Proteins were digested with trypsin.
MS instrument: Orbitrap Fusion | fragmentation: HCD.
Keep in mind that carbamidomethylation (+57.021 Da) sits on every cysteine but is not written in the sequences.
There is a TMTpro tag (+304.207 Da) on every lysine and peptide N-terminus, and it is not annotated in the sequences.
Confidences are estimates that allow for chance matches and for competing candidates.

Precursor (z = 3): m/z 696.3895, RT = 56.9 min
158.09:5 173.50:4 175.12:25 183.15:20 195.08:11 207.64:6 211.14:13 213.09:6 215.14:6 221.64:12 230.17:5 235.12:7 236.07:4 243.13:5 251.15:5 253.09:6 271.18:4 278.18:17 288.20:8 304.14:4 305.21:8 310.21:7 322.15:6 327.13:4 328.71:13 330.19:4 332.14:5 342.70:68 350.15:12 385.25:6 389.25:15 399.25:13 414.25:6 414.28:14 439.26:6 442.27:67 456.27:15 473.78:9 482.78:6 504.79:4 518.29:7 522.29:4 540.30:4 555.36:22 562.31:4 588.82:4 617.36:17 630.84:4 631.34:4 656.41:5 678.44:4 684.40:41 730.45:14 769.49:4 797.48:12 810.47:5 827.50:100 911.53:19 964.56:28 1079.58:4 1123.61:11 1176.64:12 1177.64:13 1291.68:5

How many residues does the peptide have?
It has 15 residues.

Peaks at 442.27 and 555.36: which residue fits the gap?
With a residue mass of 113.08, leucine or isoleucine (L/I) matches the gap of 113.09.

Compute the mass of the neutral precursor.
Evaluating 3 × (m/z − 1.00728) gives 2086.147 Da.

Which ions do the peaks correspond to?
175.12 y1 +R; 288.20 y2 +L; 389.25 y3 +T; 518.29 y4 +E; 617.36 y5 +V; 730.45 y6 +I; 827.50 y7 +P; 414.25 y7++; 964.56 y8 +H; 482.78 y8++; 1079.58 y9 +D; 1176.64 y10 +P; 588.82 y10++; 442.27 b1 +H; 221.64 b1++; 555.36 b2 +L; 278.18 b2++; 684.40 b3 +E; 342.70 b3++; 797.48 b4 +I; 399.25 b4++; 911.53 b5 +N; 456.27 b5++; 504.79 b6++ +P; 1123.61 b7 +D; 562.31 b7++; 630.84 b8++ +H; 158.09 y1-NH3; 271.18 y2-NH3; 810.47 y7-NH3; 473.78 y8-H2O++; 414.28 a1; 656.41 a3; 769.49 a4; 183.15 internal PI-CO; 211.14 internal PI; 213.09 internal PD; 215.14 internal TL; 235.12 internal HP; 243.13 internal LE; 253.09 internal DH; 310.21 internal PIV; 327.13 internal NPD; 350.15 internal PDH; 439.26 internal PIVE; 540.30 internal PIVET; 305.21 tag ion; 631.34 b8++ isotope; 1177.64 y10 isotope

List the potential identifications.
HLEINPDHPIVETLR, probability 99%